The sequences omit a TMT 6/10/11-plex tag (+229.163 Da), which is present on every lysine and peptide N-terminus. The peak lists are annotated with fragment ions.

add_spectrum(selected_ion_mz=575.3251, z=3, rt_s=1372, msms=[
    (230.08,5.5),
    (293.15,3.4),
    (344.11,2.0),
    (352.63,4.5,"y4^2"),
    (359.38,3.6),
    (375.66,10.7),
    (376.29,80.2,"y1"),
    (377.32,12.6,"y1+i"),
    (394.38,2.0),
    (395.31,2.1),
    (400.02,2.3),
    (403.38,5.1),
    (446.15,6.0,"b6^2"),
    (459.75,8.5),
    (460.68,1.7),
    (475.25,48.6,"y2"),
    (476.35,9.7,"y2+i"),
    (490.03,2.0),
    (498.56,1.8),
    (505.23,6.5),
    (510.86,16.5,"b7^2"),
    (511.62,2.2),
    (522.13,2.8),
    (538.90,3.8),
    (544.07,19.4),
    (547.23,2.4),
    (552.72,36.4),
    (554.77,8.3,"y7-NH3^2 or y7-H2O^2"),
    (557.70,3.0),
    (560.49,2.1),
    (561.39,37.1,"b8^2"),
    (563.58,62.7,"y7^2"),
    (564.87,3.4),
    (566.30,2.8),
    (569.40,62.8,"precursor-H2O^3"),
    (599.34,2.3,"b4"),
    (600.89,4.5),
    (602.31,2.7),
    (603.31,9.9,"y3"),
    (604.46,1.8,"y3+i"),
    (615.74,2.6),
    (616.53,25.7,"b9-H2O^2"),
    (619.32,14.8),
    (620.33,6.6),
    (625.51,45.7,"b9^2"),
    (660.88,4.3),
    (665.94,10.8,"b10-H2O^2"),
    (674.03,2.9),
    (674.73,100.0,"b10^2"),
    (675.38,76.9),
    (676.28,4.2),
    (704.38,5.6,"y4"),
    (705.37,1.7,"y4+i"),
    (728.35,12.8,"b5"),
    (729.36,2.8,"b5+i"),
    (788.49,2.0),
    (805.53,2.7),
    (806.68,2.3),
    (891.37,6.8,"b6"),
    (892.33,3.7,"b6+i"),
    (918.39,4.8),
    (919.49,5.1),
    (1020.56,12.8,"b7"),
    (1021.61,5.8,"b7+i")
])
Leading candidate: GLQAEYETQVK (confidence 99%)
Molecular formula: C71[13C]8H128N16[15N]2O24
Precursor error: -1.3 ppm
Matched intensity: 69%
Bond coverage: 7 of 10
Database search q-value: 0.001
Source protein: Rho GTPase-activating protein 4 (ARHGAP4, P98171)
Taxon: Homo sapiens
Observed mass: 1722.953 Da
Residues the ladder does not order: G1-A4

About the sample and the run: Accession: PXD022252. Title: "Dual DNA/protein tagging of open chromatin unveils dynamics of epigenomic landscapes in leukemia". The sample was prepared from Homo sapiens. The sample: material: nuclear lysate; extract: streptavidin enrichment of biotin-tagged chromatin proteins. Proteins were subjected to digestion with trypsin. Which instrument and fragmentation? LTQ Orbitrap and CID. Fragments were measured at unit resolution, so match them within 0.5 m/z.